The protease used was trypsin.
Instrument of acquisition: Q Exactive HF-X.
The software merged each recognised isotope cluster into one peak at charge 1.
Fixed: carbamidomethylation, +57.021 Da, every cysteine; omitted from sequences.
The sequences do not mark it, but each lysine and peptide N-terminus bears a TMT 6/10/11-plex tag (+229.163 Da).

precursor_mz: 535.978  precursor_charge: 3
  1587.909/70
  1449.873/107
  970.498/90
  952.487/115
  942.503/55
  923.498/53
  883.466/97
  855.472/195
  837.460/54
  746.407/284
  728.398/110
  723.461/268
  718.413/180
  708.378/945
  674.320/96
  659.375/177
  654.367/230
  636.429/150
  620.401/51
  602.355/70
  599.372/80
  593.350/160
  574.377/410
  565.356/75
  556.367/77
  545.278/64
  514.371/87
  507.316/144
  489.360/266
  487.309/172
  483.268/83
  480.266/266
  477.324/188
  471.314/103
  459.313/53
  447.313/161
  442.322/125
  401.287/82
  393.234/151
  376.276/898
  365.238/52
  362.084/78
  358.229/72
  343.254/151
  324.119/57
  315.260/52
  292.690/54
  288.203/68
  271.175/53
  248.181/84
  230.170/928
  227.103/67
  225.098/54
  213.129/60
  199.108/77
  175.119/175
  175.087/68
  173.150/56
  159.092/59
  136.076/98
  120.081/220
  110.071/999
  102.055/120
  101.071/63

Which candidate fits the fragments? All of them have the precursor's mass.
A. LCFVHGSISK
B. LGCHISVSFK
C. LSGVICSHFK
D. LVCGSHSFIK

Choice D (LVCGSHSFIK).

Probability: 99%
Matched peaks: [(110.071, "H immonium"), (120.081, "F immonium"), (230.170, "cleaved tag"), (315.260, "a(1)"), (343.254, "b(1)"), (376.276, "y(1)"), (442.322, "b(2)"), (489.360, "y(2)"), (602.355, "b(3)"), (636.429, "y(3)"), (659.375, "b(4)"), (718.413, "a(5)"), (723.461, "y(4)"), (728.398, "b(5)-H2O"), (746.407, "b(5)"), (855.472, "a(6)"), (883.466, "b(6)"), (942.503, "a(7)"), (952.487, "b(7)-H2O"), (970.498, "b(7)")]